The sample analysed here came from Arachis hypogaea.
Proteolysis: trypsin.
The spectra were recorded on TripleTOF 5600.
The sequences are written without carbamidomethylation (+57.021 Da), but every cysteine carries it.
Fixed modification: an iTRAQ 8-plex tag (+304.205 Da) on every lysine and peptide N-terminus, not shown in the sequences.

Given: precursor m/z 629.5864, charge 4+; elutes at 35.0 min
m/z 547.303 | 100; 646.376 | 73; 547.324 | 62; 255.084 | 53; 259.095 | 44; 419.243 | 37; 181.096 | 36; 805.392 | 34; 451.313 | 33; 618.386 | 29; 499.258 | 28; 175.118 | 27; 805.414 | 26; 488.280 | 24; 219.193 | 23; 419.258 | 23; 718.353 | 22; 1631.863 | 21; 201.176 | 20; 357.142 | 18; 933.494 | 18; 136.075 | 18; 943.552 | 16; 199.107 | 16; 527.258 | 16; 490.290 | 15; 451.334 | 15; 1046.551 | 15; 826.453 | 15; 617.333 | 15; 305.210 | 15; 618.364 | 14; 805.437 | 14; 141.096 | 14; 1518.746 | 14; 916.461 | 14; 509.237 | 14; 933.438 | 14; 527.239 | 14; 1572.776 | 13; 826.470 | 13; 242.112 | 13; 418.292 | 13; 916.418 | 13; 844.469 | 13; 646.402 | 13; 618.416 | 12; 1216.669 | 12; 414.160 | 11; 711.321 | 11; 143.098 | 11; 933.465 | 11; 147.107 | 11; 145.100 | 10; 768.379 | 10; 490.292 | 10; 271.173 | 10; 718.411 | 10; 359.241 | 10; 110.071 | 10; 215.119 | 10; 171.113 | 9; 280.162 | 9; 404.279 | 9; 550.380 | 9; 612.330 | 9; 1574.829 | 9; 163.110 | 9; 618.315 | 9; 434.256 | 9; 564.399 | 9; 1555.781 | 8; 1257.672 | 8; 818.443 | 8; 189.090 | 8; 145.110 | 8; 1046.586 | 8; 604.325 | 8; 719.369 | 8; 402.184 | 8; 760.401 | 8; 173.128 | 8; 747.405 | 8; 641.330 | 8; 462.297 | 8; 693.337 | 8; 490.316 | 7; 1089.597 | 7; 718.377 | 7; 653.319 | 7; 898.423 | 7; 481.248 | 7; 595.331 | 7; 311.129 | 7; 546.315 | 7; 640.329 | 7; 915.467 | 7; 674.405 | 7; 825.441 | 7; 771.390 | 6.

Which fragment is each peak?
[(175.118, "y1"), (359.241, "y3"), (488.280, "y4"), (617.333, "y5"), (718.377, "y6"), (805.414, "y7"), (933.465, "y8"), (1046.551, "y9"), (1216.669, "y11"), (1572.776, "y15"), (419.258, "b1"), (490.292, "b2"), (547.324, "b3"), (646.376, "b4"), (844.469, "b6"), (943.552, "b7"), (271.173, "y2-NH3"), (915.467, "y8-H2O"), (1555.781, "y15-NH3"), (826.470, "b6-H2O"), (462.297, "a2"), (618.386, "a4"), (242.112, "internal PGS"), (357.142, "internal PGSD"), (414.160, "internal PGSDG")]

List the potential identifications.
#1 NAGVPTVPGSDGLLQSTEEAIR, 99%

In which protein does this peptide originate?
biotin carboxylase (Ahy_A03g013369, A0A445DVB4), residues 292 to 313; the same sequence is also encoded elsewhere (other genes: 3).

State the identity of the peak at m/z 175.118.
Ion y1 is the peak at m/z 175.118: the last residue (R), charge 1+.

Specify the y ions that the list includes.
y1, y3, y4, y5, y6, y7, y8, y9, y11 and y15.